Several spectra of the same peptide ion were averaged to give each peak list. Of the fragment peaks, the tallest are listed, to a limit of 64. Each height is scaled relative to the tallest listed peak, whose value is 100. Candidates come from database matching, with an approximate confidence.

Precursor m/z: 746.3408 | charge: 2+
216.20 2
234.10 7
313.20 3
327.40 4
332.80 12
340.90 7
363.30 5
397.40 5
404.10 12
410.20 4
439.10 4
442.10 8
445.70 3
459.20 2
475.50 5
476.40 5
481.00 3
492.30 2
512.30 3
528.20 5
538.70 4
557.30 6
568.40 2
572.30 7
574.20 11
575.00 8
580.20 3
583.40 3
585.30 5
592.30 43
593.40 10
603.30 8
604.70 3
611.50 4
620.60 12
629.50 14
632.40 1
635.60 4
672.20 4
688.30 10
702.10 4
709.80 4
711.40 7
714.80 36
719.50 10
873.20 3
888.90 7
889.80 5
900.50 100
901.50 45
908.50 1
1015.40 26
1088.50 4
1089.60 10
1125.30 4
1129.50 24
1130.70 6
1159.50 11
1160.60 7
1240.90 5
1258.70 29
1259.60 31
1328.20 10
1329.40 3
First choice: M[Oxidation]SQNDPAEQAAVSK, probability 0.99
Mods: oxidation on M1
Share of listed intensity explained: 57%
Organism: Schizosaccharomyces pombe
Residues the ladder does not order: M1-S2, P6-E8, Q9-A10, S13-K14
Identified fragments: 216.20 -> y2-H2O, 234.10 -> y2, 404.10 -> y4, 459.20 -> b4-H2O, 574.20 -> b5-H2O, 585.30 -> y6-H2O, 592.30 -> b5, 593.40 -> b5 iso1, 603.30 -> y6, 629.50 -> y12(2+), 672.20 -> b6-NH3, 900.50 -> y9, 901.50 -> y9 iso1, 1015.40 -> y10, 1088.50 -> b10, 1129.50 -> y11, 1130.70 -> y11 iso1, 1159.50 -> b11, 1160.60 -> b11 iso1, 1258.70 -> b12

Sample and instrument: The sample originates from Schizosaccharomyces pombe. Fragmentation type: CID. Fragment masses are of low resolution, good to about 0.5 m/z.